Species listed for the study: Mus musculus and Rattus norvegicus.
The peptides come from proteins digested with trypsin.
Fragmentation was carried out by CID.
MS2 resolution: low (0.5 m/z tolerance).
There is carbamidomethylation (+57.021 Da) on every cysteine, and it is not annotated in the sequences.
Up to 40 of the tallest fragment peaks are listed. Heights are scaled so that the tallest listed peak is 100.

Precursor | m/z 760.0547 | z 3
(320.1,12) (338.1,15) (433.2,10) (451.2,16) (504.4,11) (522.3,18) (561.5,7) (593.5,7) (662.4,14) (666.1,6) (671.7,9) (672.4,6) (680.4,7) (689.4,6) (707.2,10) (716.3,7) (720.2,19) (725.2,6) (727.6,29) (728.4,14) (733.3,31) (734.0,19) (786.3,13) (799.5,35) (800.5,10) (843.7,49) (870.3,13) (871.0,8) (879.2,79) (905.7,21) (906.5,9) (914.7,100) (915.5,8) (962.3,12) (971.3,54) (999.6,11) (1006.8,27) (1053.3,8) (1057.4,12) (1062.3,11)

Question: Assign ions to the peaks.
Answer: 561.5 is y(5); 662.4 is y(6); 799.5 is y(7); 999.6 is y(9); 786.3 is y(14)++; 843.7 is y(15)++; 879.2 is y(16)++; 914.7 is y(17)++; 971.3 is y(18)++; 1006.8 is y(19)++; 1057.4 is y(20)++; 338.1 is b(3); 451.2 is b(4); 522.3 is b(5); 593.5 is b(6); 905.7 is y(17)-H2O++; 320.1 is b(3)-H2O; 433.2 is b(4)-H2O; 689.4 is b(7)-H2O; 671.7 is y(12)++ or y(19)+++; 800.5 is y(7) M+1

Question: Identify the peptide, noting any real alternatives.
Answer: [+27.9949]-HTALAANTQSQQSIHTTTLAR
Match probability: 90%
Alternative assignments: none